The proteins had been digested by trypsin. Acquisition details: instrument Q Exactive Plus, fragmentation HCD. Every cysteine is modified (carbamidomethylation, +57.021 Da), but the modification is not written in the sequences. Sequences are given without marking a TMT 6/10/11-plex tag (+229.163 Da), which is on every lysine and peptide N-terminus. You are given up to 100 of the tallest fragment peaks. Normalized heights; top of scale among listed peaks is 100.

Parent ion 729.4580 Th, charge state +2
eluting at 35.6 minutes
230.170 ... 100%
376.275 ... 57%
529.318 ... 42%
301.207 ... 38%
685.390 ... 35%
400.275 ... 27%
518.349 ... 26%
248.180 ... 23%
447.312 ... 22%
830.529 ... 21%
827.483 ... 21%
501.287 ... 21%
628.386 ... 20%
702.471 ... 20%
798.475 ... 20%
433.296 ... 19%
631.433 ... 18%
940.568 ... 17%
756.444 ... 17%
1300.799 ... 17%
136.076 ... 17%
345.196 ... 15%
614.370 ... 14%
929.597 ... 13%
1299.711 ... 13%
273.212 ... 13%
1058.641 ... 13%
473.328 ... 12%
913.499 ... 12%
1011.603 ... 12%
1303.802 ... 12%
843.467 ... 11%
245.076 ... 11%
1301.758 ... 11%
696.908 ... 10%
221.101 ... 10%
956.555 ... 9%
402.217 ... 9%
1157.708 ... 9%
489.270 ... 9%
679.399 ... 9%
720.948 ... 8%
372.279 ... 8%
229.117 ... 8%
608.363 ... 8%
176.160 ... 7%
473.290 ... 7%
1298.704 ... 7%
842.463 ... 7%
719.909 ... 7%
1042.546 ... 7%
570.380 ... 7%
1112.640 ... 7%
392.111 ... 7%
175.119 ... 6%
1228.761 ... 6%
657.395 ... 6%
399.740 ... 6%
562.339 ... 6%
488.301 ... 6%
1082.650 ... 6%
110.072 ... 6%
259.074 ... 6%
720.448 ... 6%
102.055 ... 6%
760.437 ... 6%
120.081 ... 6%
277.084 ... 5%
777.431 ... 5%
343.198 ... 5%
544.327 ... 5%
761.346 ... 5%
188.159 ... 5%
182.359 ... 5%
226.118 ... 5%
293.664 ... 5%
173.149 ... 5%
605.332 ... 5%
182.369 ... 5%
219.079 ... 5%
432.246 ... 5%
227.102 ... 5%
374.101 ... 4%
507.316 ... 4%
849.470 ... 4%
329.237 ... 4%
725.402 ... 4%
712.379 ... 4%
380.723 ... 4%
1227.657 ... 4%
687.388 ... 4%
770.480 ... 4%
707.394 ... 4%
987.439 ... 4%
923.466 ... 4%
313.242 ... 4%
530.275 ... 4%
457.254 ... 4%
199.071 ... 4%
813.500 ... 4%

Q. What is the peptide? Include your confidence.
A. AVEVQALAAK 0.99

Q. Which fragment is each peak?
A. 102.06 immonium E, 230.17 whole tag, 273.21 a1, 301.21 b1, 372.28 a2, 376.28 y1, 400.28 b2, 447.31 y2, 518.35 y3, 529.32 b3, 628.39 b4, 631.43 y4, 702.47 y5, 720.45 p-H2O^2, 720.95 p-NH3^2, 756.44 b5, 813.50 y6-NH3, 827.48 b6, 830.53 y6, 929.60 y7, 940.57 b7, 1011.60 b8, 1058.64 y8, 1157.71 y9

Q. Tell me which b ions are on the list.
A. b1, b2, b3, b4, b5, b6, b7 and b8.

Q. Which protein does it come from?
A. DNA repair protein RadA (radA, A0A6P1ZJL0), residues 314 to 323.